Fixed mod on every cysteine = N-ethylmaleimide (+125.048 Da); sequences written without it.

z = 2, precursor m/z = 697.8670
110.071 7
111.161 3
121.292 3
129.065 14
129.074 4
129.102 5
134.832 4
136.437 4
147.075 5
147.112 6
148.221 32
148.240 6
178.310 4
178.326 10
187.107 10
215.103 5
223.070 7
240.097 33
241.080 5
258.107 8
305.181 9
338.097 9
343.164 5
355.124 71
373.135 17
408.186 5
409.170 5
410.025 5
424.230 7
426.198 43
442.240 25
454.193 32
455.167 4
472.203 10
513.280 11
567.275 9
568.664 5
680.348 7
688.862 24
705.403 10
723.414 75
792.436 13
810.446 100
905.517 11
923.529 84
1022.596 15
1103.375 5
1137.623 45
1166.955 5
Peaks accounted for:
immonium H	110.071
y1-H2O+	129.102
y1+	147.112
y2-NH3+	187.107
int DV	215.103
b2-H2O+	240.097
b2-NH3+	241.080
b2+	258.107
y3+	305.181
int QDV	343.164
b3-H2O+	355.124
b3+	373.135
y4-H2O+	424.230
y4+	442.240
b4-H2O+	454.193
b4+	472.203
y5+	513.280
b5-H2O+	567.275
prec-H2O++	688.862
y7-H2O+	705.403
y7+	723.414
y8-H2O+	792.436
y8+	810.446
y9-H2O+	905.517
y9+	923.529
y10+	1022.596
y11+	1137.623
Ranked matches:
1) EQDVLSPLAHTGK (prob. 99%)
Mods: none | Mass error: -0.5 ppm | Share of listed intensity explained: 77% | Backbone bonds with an ion: 9 of 12 | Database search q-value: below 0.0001 | Precursor neutral mass: 1393.719 Da | Specificity: one end was not made by the enzyme

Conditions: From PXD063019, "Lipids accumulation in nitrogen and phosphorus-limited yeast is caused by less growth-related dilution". Species listed for the study: Yarrowia lipolytica and Rhodotorula toruloides. Sample details: strain: IFO0880; material: cells; method: label-free data-dependent acquisition, Orbitrap Fusion Lumos. The proteins were cleaved with trypsin. The fragmentation method was HCD.